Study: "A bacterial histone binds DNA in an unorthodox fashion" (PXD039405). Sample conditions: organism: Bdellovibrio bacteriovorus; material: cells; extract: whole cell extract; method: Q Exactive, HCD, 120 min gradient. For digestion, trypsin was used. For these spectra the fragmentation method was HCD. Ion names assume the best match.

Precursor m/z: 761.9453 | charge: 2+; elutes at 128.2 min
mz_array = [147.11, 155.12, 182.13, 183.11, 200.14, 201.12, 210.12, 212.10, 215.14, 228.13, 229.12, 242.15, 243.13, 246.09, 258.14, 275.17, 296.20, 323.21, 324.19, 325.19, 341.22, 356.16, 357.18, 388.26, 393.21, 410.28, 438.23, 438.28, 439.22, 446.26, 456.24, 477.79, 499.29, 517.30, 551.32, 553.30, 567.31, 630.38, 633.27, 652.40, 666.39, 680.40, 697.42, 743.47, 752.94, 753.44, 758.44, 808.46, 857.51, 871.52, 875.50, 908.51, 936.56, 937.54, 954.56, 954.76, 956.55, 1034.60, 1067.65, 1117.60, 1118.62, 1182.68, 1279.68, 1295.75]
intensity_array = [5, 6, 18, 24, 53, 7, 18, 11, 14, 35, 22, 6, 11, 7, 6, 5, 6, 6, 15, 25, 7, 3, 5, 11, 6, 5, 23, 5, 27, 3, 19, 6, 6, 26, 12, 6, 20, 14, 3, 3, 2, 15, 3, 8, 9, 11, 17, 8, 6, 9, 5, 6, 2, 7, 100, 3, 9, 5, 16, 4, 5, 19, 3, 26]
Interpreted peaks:
147.11 y1
200.14 a2
201.12 int ID-CO
210.12 b2-H2O
212.10 int PN
228.13 b2
229.12 int ID
242.15 int LQ
258.14 y2-NH3
275.17 y2
323.21 b3-H2O
324.19 b3-NH3
325.19 int IPN
341.22 b3
388.26 y3
439.22 b4-NH3
456.24 b4
477.79 y8++
499.29 y4-H2O
517.30 y4
551.32 b5-H2O
567.31 int PNLIE
630.38 y5
666.39 b6
680.40 int PNLIEL
743.47 y6
752.94 prec-H2O++
753.44 prec-H2O++ isotope
857.51 y7
875.50 b8-H2O
936.56 y8-H2O
937.54 y8-NH3
954.56 y8
1067.65 y9
1118.62 b10-NH3
1182.68 y10
1295.75 y11
Peptide: QVIDIPNLIELQK
Reliability: secure
Modified residues: none | Molecular formula: C69H119N17O21 | Calculated monoisotopic mass: 1521.8766 Da | Cleavages seen: 11 of 12 | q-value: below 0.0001 | From protein: DNA-directed RNA polymerase subunit beta (rpoB, Q6MJ09) | Position in protein: 32-44 | Organism: Bdellovibrio bacteriovorus | Neutral mass: 1521.876 Da | Stretches of unproven order: Q1-V2
Probable second peptide in the scan: EIMNYIGALALEGK (2+), giving b2 243.13, y4 446.26, y8 758.44, y9 871.52, y12 1279.68